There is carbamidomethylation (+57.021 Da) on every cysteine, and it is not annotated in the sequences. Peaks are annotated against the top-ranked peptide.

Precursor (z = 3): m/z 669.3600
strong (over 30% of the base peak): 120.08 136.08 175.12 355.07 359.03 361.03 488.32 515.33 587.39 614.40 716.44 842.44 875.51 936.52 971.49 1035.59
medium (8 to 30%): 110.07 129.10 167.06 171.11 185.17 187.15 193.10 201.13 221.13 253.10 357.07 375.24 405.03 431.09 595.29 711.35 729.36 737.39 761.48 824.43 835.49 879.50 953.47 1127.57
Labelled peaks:
136.08  imm(Y)
175.12  y1
201.13  internal SL
375.24  y3
488.32  y4
587.39  y5
711.35  b6-H2O
716.44  y6
729.36  b6
824.43  b7-H2O
842.44  b7
879.50  y7
936.52  y8
953.47  b8-H2O
971.49  b8
1035.59  y9
1127.57  b10
Best match: ESLRENLEVGYEVLTVR, secure
Modifications: none | Molecular formula: C87H144N24O30 | Theoretical neutral mass: 2005.0480 Da | Precursor mass error: +5.1 ppm | Explained intensity: 51% | Cleavages seen: 10 of 16 | Protein match: Cadherin EGF LAG seven-pass G-type receptor 2 (CELSR2, Q9HCU4) | Protein positions: 296-312

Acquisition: Sample from Homo sapiens. Proteolytic enzyme: trypsin. Which fragmentation method? HCD.